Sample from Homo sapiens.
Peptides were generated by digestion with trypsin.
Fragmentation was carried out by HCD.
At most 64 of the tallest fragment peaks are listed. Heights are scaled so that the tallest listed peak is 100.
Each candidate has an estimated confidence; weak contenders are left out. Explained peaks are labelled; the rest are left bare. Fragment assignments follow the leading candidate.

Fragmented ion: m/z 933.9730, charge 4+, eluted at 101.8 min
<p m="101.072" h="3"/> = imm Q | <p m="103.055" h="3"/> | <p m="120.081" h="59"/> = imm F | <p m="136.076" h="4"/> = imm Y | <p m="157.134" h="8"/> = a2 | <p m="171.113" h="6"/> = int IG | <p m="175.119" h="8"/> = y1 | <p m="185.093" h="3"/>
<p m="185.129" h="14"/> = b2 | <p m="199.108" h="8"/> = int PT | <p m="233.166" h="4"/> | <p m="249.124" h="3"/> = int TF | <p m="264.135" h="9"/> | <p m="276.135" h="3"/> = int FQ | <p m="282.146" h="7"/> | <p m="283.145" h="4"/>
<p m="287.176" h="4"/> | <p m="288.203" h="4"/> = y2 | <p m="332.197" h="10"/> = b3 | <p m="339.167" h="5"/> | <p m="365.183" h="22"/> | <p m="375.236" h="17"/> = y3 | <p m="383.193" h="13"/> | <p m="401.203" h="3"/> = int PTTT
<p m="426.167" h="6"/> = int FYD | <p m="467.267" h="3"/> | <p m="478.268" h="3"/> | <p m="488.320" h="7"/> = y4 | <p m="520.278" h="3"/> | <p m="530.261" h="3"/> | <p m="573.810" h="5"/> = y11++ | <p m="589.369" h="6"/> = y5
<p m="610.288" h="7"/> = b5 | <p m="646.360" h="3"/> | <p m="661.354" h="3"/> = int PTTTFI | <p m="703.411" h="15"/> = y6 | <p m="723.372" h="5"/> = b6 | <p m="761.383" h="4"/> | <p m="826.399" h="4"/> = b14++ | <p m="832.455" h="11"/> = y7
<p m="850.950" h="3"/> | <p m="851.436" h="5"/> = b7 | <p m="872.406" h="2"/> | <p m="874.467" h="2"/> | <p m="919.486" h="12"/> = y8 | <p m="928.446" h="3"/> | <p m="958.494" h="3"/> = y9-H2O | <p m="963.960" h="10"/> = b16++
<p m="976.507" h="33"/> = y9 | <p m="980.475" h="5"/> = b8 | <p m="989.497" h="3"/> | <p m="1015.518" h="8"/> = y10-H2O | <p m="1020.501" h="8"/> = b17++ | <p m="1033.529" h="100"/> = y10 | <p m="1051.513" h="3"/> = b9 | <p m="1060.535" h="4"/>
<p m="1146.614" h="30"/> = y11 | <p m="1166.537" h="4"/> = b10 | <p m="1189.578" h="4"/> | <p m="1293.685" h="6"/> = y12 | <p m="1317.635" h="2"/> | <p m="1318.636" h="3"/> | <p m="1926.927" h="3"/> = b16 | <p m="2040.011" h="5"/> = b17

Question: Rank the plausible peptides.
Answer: LAFYDLQEADLDKEFQLPTTTFIGGSENTLSLR - 99%